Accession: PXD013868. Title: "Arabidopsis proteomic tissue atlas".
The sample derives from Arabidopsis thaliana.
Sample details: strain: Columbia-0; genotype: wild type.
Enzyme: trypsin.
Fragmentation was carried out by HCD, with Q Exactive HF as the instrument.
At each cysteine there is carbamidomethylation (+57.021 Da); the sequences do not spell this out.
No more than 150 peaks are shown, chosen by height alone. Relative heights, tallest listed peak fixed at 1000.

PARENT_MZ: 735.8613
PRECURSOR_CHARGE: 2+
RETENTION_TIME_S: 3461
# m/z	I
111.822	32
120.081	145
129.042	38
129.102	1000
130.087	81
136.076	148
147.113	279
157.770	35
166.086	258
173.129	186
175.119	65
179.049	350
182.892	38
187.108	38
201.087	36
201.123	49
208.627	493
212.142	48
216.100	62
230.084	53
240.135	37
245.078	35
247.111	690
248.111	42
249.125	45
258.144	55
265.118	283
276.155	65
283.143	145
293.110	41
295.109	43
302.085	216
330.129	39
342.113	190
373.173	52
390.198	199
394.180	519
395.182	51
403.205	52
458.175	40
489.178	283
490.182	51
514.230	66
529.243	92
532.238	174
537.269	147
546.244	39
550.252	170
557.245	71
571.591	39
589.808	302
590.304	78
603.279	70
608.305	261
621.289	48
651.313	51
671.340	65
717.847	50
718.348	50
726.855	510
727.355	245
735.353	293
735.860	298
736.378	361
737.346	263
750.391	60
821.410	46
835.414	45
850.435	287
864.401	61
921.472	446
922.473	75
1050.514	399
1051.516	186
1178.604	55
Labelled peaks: 147.113 y1 +K, 276.155 y2 +E, 390.198 y3 +N, 537.269 y4 +F, 608.305 y5 +A, 850.435 y7 +LE, 921.472 y8 +A, 1050.514 y9 +E, 1178.604 y10 +K, 589.808 y10++, 671.340 y11++ +Y, 293.110 b2 +EY, 550.252 b4 +KE, 621.289 b5 +A, 129.102 y1-H2O, 130.087 y1-NH3, 258.144 y2-H2O, 373.173 y3-NH3, 532.238 b4-H2O, 603.279 b5-H2O, 265.118 a2, 726.855 precursor-H2O++, 735.860 precursor++, 201.087 internal-EA, 120.081 immonium F, 136.076 immonium Y, 590.304 y10++ isotope, 727.355 precursor-H2O++ isotope, 922.473 y8 isotope, 1051.516 y9 isotope
Proposed peptide: EYKEALEAFNEK (prob. 99%)
Mass error: +2.9 ppm | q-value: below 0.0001 | Neutral mass: 1469.708 Da | Residues whose order the peaks leave open: L6-E7